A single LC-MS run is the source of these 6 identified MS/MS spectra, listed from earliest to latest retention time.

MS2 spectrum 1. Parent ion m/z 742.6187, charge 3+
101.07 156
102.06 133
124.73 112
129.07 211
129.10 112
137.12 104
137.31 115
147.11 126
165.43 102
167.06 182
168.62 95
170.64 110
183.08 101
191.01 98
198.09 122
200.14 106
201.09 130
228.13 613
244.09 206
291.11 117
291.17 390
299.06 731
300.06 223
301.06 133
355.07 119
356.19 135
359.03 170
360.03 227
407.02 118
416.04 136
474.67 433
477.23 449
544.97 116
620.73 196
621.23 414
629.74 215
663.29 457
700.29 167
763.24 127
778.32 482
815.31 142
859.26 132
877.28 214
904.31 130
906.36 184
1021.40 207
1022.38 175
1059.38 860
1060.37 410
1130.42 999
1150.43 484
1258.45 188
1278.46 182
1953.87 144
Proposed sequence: QSC[+57.0215]EEENAGAEDQDGEGEGSK - 0.99
Fragment matches: 101.07 is a_1; 102.06 is imm(E); 129.10 is y_1-H2O; 147.11 is y_1; 198.09 is b_2-H2O; 291.17 is y_3; 477.23 is y_5; 663.29 is y_7; 763.24 is b_6; 778.32 is y_8; 877.28 is b_7; 906.36 is y_9; 1021.40 is y_10; 1059.38 is b_10-NH3; 1150.43 is y_11

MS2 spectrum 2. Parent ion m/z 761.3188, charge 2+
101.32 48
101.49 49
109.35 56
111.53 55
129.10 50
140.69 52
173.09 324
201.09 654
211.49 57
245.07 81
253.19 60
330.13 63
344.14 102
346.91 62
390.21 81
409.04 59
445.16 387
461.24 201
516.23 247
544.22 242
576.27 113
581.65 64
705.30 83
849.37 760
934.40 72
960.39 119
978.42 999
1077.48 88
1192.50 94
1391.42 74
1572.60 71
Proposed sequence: AEEDVESGEDAGASR - 0.99
Fragment matches: 173.09 is a_2; 201.09 is b_2; 245.07 is internal ED; 330.13 is b_3; 344.14 is internal EDV; 390.21 is y_4; 445.16 is b_4; 461.24 is y_5; 516.23 is a_5; 544.22 is b_5; 576.27 is y_6; 705.30 is y_7; 849.37 is y_9; 960.39 is y_10-H2O; 978.42 is y_10; 1077.48 is y_11; 1192.50 is y_12

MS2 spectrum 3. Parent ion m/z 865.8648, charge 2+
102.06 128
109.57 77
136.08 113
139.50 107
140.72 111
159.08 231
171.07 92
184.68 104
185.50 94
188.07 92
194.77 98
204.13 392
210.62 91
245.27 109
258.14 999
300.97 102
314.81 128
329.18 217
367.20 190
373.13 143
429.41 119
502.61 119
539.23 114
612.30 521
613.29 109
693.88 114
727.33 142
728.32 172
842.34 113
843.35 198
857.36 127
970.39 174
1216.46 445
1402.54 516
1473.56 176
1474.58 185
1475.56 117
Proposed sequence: TGVAGEDMQDN[+0.9840]SGTYGK - 0.99
Fragment matches: 102.06 is imm(E); 136.08 is imm(Y); 159.08 is b_2; 204.13 is y_2; 258.14 is b_3; 329.18 is b_4; 367.20 is y_3; 373.13 is internal AGED; 612.30 is y_6; 727.33 is y_7; 842.34 is y_8; 857.36 is precursor-NH3^2; 1402.54 is y_13

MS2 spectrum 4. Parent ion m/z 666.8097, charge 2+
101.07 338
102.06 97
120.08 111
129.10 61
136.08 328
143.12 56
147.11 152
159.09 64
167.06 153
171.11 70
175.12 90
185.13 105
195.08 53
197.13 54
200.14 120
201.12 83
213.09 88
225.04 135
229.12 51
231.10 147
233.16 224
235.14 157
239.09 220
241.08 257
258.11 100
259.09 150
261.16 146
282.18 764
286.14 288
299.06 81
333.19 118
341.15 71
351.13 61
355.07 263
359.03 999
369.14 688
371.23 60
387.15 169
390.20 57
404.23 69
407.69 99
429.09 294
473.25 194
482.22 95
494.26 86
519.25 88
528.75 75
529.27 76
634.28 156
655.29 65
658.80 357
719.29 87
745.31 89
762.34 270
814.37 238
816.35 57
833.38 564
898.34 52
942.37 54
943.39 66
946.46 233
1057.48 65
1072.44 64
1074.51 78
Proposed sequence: EEQLAQDDAWK - 0.99
Fragment matches: 101.07 is imm(Q); 102.06 is a_1; 129.10 is y_1-H2O; 147.11 is y_1; 159.09 is imm(W); 231.10 is a_2; 241.08 is b_2-H2O; 259.09 is b_2; 333.19 is y_2; 369.14 is b_3-H2O; 387.15 is b_3; 404.23 is y_3; 482.22 is b_4-H2O; 519.25 is y_4; 528.75 is y_9-H2O^2; 634.28 is y_5; 745.31 is y_6-NH3; 762.34 is y_6; 814.37 is b_7; 816.35 is y_7-NH3; 833.38 is y_7; 946.46 is y_8; 1057.48 is y_9-NH3; 1074.51 is y_9

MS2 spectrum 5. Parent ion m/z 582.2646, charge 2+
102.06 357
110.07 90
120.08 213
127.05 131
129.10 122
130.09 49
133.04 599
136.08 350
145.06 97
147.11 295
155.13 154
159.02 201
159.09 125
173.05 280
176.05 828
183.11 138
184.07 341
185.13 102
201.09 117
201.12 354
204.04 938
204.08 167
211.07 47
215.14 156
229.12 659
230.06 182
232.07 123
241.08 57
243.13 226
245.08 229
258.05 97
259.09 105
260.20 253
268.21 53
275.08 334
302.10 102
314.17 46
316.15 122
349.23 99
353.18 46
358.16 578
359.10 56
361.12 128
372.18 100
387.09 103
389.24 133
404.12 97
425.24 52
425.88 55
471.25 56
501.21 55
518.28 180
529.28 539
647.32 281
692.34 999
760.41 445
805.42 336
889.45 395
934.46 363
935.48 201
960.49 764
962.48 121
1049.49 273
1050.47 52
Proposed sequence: [+43.0058]-C[+57.0215]AELEEELK - 0.99
Fragment matches: 102.06 is imm(E); 129.10 is y_1-H2O; 130.09 is y_1-NH3; 133.04 is imm(C(cam)); 147.11 is y_1; 176.05 is a_1; 204.04 is b_1; 260.20 is y_2; 275.08 is b_2; 314.17 is internal AEL; 372.18 is internal ELE; 389.24 is y_3; 404.12 is b_3; 501.21 is internal ELEE; 518.28 is y_4; 647.32 is y_5; 760.41 is y_6; 889.45 is y_7; 960.49 is y_8

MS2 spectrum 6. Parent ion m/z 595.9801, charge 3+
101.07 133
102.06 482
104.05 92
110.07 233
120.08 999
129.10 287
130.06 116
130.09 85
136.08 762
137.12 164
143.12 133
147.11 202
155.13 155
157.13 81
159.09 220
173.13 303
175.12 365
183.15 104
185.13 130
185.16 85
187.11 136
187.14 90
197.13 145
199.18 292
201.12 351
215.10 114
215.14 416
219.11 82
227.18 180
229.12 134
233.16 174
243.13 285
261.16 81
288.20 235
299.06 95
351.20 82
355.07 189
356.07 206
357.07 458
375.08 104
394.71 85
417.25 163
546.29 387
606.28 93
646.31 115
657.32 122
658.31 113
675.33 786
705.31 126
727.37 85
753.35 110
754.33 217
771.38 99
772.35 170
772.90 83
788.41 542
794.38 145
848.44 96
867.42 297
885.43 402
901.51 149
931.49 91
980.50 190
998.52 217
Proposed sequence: ELEREN[+0.9840]LLLEEELR - 0.99
Fragment matches: 102.06 is a_1; 175.12 is y_1; 199.18 is internal LL-CO; 201.12 is internal N[+0.9840]L-CO; 215.14 is a_2; 227.18 is internal LL; 229.12 is internal N[+0.9840]L; 243.13 is b_2; 288.20 is y_2; 394.71 is y_6^2; 417.25 is y_3; 546.29 is y_4; 657.32 is b_5; 675.33 is y_5; 754.33 is b_6-H2O; 772.35 is b_6; 788.41 is y_6; 867.42 is b_7-H2O; 885.43 is b_7; 901.51 is y_7; 980.50 is b_8-H2O; 998.52 is b_8

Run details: Sample origin: Homo sapiens. Experimental condition: material: prostate tissue (FFPE); method: Super-SILAC spike-in, Q Exactive; extract: whole cell protein extract, FASP, SAX fractionated. Proteins were proteolysed with trypsin. Fragmentation mode: HCD.